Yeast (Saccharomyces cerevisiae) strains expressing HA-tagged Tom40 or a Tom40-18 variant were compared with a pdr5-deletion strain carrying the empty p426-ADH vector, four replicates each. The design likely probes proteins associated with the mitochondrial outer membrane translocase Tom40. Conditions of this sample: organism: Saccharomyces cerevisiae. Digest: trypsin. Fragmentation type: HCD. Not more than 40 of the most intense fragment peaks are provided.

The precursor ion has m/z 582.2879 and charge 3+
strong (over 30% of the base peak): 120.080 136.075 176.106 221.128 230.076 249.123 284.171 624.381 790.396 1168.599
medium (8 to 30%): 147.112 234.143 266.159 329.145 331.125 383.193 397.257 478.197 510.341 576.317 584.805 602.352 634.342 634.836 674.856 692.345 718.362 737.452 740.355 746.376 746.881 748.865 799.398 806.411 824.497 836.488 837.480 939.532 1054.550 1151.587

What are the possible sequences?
{"FTNDVNDDSLNIIHK": "99%"}

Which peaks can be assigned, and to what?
{"y1": 147.112, "y2": 284.171, "y3": 397.257, "y4": 510.341, "y5": 624.381, "y6": 737.452, "y7": 824.497, "y8": 939.532, "y9": 1054.550, "y10": 1168.599, "y10++": 584.805, "y11++": 634.342, "y13++": 748.865, "y14++": 799.398, "b2": 249.123, "b4": 478.197, "y2-H2O": 266.159, "y10-NH3": 1151.587, "y13-NH3++": 740.355, "y14-H2O++": 790.396, "a2": 221.128, "int. ND": 230.076, "int. NDV": 329.145, "int. TND": 331.125, "imm(F)": 120.080}

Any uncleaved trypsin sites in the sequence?
No site was missed.

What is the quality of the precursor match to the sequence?
Theoretical m/z 582.2882; mass error -0.5 ppm.